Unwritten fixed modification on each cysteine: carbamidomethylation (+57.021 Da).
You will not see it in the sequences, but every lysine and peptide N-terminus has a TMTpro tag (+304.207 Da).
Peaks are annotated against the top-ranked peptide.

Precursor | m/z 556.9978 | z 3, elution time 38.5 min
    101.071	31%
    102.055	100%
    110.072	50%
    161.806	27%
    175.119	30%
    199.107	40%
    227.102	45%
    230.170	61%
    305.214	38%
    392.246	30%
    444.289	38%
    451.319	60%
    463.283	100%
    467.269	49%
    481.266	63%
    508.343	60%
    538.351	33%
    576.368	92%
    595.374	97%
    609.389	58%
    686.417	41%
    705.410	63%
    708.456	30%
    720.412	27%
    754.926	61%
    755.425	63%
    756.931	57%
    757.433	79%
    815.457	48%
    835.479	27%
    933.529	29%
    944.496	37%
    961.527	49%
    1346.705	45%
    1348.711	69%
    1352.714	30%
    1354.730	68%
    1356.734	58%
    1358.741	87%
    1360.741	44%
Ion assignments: 451.319 y1 +K, 538.351 y2 +S, 595.374 y3 +G, 708.456 y4 +L, 961.527 b5, 481.266 b5++, 686.417 b3-NH3, 815.457 b4-NH3, 944.496 b5-NH3, 933.529 a5, 102.055 immonium E, 305.214 whole tag
Putative peptide: RIEEELGSK (0.99)
Modified residues: only the fixed ones
Calculated mass: 1667.9703 Da
Error: +0.7 ppm
Intensity explained: 30%
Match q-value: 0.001
Taxon: Homo sapiens
Peptide ends: one end was not made by the enzyme

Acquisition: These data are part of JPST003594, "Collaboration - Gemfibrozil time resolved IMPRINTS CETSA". The material is from Homo sapiens. PC3 cells treated with gemfibrozil or DMSO, heat-challenged at several temperatures, soluble proteins digested, TMT16 labelled and pooled per temperature, fractionated offline, analysed on a Q Exactive. Sample conditions: strain: PC3; fraction: 7. Peptides were produced with trypsin as the protease. For these measurements the instrument was Q Exactive and fragmentation was done by HCD.